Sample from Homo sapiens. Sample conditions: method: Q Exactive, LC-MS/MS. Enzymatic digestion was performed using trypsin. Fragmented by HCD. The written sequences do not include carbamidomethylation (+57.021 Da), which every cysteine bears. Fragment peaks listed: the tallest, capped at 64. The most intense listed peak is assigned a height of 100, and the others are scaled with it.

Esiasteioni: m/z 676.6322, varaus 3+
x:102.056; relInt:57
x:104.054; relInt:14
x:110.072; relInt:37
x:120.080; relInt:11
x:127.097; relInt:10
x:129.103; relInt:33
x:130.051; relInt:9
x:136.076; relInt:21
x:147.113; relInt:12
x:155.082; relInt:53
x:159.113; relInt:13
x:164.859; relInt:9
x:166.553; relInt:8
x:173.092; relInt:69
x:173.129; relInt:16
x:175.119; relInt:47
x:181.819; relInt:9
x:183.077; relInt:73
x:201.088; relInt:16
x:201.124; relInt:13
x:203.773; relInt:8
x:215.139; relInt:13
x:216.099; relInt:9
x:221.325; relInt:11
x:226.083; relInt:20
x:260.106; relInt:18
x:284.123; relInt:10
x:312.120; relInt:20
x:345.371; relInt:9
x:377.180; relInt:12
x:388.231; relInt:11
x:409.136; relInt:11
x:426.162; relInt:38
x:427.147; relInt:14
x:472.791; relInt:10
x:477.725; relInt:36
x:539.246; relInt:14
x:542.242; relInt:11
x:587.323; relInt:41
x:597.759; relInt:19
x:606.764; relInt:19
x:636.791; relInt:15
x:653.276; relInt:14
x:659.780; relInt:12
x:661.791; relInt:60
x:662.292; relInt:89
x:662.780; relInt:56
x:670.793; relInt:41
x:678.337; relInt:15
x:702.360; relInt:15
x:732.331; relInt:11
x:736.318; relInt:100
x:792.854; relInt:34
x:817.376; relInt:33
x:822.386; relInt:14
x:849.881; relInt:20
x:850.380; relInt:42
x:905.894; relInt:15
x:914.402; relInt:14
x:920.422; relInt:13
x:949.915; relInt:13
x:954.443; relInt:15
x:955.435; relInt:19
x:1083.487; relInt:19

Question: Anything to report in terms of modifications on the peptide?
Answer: The answer is yes: deamidation on N12.

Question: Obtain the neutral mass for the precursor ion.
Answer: The value is 2026.875 Da, the product of (m/z − 1.00728) and 3.

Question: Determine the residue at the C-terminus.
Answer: R = arginine.

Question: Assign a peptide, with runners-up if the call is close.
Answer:
1. EAENLMQEEHDN[Deamidated]QANVR, probability 95%

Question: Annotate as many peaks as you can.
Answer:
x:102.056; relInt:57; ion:a1
x:104.054; relInt:14; ion:imm(M)
x:110.072; relInt:37; ion:imm(H)
x:120.080; relInt:11; ion:unknown
x:127.097; relInt:10; ion:unknown
x:129.103; relInt:33; ion:unknown
x:130.051; relInt:9; ion:unknown
x:136.076; relInt:21; ion:unknown
x:147.113; relInt:12; ion:unknown
x:155.082; relInt:53; ion:unknown
x:159.113; relInt:13; ion:unknown
x:164.859; relInt:9; ion:unknown
x:166.553; relInt:8; ion:unknown
x:173.092; relInt:69; ion:a2
x:173.129; relInt:16; ion:unknown
x:175.119; relInt:47; ion:y1
x:181.819; relInt:9; ion:unknown
x:183.077; relInt:73; ion:b2-H2O
x:201.088; relInt:16; ion:b2
x:201.124; relInt:13; ion:unknown
x:203.773; relInt:8; ion:unknown
x:215.139; relInt:13; ion:unknown
x:216.099; relInt:9; ion:unknown
x:221.325; relInt:11; ion:unknown
x:226.083; relInt:20; ion:unknown
x:260.106; relInt:18; ion:MQ internal
x:284.123; relInt:10; ion:unknown
x:312.120; relInt:20; ion:b3-H2O
x:345.371; relInt:9; ion:unknown
x:377.180; relInt:12; ion:unknown
x:388.231; relInt:11; ion:y3
x:409.136; relInt:11; ion:unknown
x:426.162; relInt:38; ion:b4-H2O
x:427.147; relInt:14; ion:b4-NH3
x:472.791; relInt:10; ion:unknown
x:477.725; relInt:36; ion:y8^2+
x:539.246; relInt:14; ion:b5-H2O
x:542.242; relInt:11; ion:y9^2+
x:587.323; relInt:41; ion:y5
x:597.759; relInt:19; ion:y10-H2O^2+
x:606.764; relInt:19; ion:y10^2+
x:636.791; relInt:15; ion:unknown
x:653.276; relInt:14; ion:unknown
x:659.780; relInt:12; ion:unknown
x:661.791; relInt:60; ion:y11-H2O^2+
x:662.292; relInt:89; ion:y11-NH3^2+
x:662.780; relInt:56; ion:unknown
x:670.793; relInt:41; ion:y11^2+
x:678.337; relInt:15; ion:unknown
x:702.360; relInt:15; ion:y6
x:732.331; relInt:11; ion:unknown
x:736.318; relInt:100; ion:y12^2+
x:792.854; relInt:34; ion:y13^2+
x:817.376; relInt:33; ion:y7
x:822.386; relInt:14; ion:unknown
x:849.881; relInt:20; ion:y14^2+
x:850.380; relInt:42; ion:unknown
x:905.894; relInt:15; ion:y15-NH3^2+
x:914.402; relInt:14; ion:y15^2+
x:920.422; relInt:13; ion:unknown
x:949.915; relInt:13; ion:y16^2+
x:954.443; relInt:15; ion:y8
x:955.435; relInt:19; ion:unknown
x:1083.487; relInt:19; ion:y9

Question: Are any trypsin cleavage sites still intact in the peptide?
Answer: Missed sites: 0.

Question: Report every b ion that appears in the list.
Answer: b2.

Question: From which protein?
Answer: Antiviral innate immune response effector IFIT1 (IFIT1, P09914), residues 77 to 93.